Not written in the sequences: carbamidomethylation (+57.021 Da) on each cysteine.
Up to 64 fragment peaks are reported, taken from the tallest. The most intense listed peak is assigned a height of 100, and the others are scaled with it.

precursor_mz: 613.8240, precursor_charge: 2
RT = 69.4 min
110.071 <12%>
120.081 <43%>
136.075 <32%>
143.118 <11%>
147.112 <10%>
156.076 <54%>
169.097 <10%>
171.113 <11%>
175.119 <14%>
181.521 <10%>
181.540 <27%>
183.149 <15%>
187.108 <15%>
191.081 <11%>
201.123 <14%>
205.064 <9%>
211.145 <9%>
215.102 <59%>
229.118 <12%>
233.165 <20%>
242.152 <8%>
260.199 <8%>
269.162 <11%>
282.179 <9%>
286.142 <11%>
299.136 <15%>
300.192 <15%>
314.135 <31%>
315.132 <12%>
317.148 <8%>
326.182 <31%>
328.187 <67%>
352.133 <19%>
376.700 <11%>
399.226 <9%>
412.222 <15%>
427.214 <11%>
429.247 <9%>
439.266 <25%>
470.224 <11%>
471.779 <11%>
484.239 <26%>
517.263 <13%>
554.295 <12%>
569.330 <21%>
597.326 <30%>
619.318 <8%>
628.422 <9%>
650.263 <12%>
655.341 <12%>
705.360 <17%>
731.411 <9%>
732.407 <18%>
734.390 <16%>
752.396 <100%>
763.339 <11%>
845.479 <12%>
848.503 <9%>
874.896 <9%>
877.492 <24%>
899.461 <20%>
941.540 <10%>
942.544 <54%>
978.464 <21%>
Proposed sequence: VDLFPTDIGLH
Probability: 0.99
Modified residues: none
Formula: C57H87N13O17
Error: -0.7 ppm
Share of listed intensity explained: 54%
Measured neutral mass: 1225.633 Da
Residues the ladder does not order: V1-D2
Fragment ions: y1 +H at 156.076, y2 +L at 269.162, y3 +G at 326.182, y4 +I at 439.266, y5 +D at 554.295, y6 +T at 655.341, y7 +P at 752.396, y7(2+) at 376.700, y8 +F at 899.461, b2 +VD at 215.102, b3 +L at 328.187, y7-H2O at 734.390, a2 at 187.108, a3 at 300.192, int. IG-CO at 143.118, int. IG at 171.113, int. DL-CO at 201.123, int. DL at 229.118, int. DIG at 286.142, int. PTD at 314.135, int. DIGL at 399.226, int. PTDIG at 484.239, int. PTDIGL at 597.326, imm(H) at 110.071, imm(F) at 120.081

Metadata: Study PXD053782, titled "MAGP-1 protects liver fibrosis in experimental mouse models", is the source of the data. Source species: Mus musculus. Sample conditions: material: liver extracellular matrix scaffold; genotype: wild type (Mfap2+/+ littermate); treatment: carbon tetrachloride (CCl4) injection; time: 8 weeks of CCl4; extract: decellularized insoluble matrix, in-solution digest. Protein cleavage by trypsin. Acquisition: HCD on LTQ Orbitrap Elite.